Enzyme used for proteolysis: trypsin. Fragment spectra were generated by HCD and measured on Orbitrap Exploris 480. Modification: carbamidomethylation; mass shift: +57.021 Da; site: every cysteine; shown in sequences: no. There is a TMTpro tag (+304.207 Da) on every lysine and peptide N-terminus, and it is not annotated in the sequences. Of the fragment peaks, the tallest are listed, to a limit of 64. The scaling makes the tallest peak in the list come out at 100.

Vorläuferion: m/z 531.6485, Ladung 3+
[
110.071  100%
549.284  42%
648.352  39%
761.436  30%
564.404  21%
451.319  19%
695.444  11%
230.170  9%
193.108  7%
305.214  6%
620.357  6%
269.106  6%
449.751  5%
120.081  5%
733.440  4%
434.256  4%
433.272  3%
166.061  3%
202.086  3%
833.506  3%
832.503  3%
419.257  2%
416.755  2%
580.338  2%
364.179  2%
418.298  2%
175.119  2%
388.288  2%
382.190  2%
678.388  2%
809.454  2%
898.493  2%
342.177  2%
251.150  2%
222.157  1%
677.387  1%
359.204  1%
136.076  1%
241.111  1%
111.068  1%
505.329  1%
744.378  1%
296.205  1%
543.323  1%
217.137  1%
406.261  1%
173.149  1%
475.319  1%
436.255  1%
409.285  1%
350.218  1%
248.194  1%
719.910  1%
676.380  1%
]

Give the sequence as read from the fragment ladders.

The precursor sits at m/z 531.6485 with charge 3+, so the neutral mass is 1591.924 Da.

Stepping through the y ions from the C-terminus, beginning from water plus a proton (19.018):
y1 451.319: +432.301 = K(+304.21)
y2 564.404: +113.085 = L/I
y3 695.444: +131.040 = M
y4 832.503: +137.059 = H
Delta mass, final y ion to intact peptide (MH+): 760.43 = an unread stretch

b ladder, starting at 1.007 for a proton, read from the N-terminus:
b1 434.256: +433.249 = E with the terminal +304.21
b2 549.284: +115.028 = D
b3 648.352: +99.068 = V
b4 761.436: +113.084 = L/I
b5 898.493: +137.057 = H
Gap from the last b ion to MH+ - H2O: 676.43 = an unread stretch

With a calculated mass of 1591.925 Da, EDVIHMLK is the matched peptide. The mass differences alone cannot distinguish L from I.

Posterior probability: 99%
Peak assignments: 451.319: y1; 564.404: y2; 695.444: y3; 832.503: y4; 416.755: y4++; 434.256: b1; 549.284: b2; 648.352: b3; 761.436: b4; 898.493: b5; 449.751: b5++; 406.261: a1; 620.357: a3; 733.440: a4; 241.111: int(HM-CO); 251.150: int(IH); 269.106: int(HM); 350.218: int(VIH); 382.190: int(IHM); 110.071: Imm-H; 305.214: whole tag; 833.506: y4 isotope